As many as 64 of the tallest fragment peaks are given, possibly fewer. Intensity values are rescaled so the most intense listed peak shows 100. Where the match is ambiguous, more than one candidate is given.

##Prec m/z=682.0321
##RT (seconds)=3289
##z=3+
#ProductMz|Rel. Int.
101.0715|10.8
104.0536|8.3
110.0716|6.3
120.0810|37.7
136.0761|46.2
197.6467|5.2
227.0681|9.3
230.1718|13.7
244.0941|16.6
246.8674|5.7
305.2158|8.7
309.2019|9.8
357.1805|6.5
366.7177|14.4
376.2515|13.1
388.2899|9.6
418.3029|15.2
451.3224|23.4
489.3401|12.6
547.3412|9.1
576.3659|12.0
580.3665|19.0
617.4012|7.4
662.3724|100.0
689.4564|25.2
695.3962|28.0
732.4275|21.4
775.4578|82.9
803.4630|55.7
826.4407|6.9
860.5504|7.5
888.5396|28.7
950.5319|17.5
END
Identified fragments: y1 +K(+304.21) (451.3224), y2 +E (580.3665), y3 +D (695.3962), y4 +M (826.4407), b1 +(+304.21)-L (418.3029), b2 +E (547.3412), b3 +D (662.3724), b4 +L (775.4578), b5 +L (888.5396), a5 (860.5504), internal-QD (244.0941), internal-LQD (357.1805), imm(Q) (101.0715), imm(M) (104.0536), tag ion (305.2158)
Peptide call: (+304.21)-LEDLLQDSMDEK(+304.21) - firm, 99%
Molecular formula: C75[13C]14H148N16[15N]4O31S
Calculated mass: 2043.0691 Da
Precursor mass error: +2.6 ppm
Share of listed intensity explained: 54%
Cleavages seen: 9 of 11
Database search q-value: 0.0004
Measured neutral mass: 2043.074 Da
Order taken from the database: Q6-S8

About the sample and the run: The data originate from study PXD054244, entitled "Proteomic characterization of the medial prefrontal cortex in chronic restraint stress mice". The biological material was derived from Mus musculus. Medial prefrontal cortex lysed in SDS buffer with protease inhibitors, reduced with DTT, alkylated with iodoacetamide, acetone precipitated, digested, TMT labelled; LC-MS/MS on Orbitrap Fusion Lumos. Conditions of this sample: material: medial prefrontal cortex. The enzyme used for digestion was trypsin. Instrument for these spectra: Orbitrap Fusion Lumos.